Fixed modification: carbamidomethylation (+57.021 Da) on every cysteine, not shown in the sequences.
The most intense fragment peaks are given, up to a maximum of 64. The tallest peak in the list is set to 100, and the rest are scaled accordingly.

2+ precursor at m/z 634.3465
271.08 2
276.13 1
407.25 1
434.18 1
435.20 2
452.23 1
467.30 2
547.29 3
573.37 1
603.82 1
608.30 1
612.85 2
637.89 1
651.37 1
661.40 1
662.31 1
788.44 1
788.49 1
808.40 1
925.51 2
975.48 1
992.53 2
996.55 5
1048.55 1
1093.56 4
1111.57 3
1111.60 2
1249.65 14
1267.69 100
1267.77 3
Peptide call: RDAHQSLLATR [probable, 90%]
Molecular formula: C52H90N20O17 | Theoretical neutral mass: 1266.6793 Da | Precursor mass error: -0.7 ppm | Explained intensity: 13% | Cleavages seen: 7 of 10 | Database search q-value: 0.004 | Precursor neutral mass: 1266.678 Da | Termini: one end was not made by the enzyme | Order not fixed by the main ion series: H4-S6, L8-A9
Matched peaks: 573.37 = y5; 925.51 = y8; 996.55 = y9; 1111.60 = y10; 808.40 = b7; 992.53 = b9; 1093.56 = b10; 547.29 = b10++; 975.48 = b9-NH3

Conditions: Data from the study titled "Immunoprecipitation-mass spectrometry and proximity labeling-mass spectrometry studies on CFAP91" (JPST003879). The sample derives from Mus musculus. Experimental condition: method: nanoLC-MS/MS, timsTOF Pro. Proteins were digested with trypsin.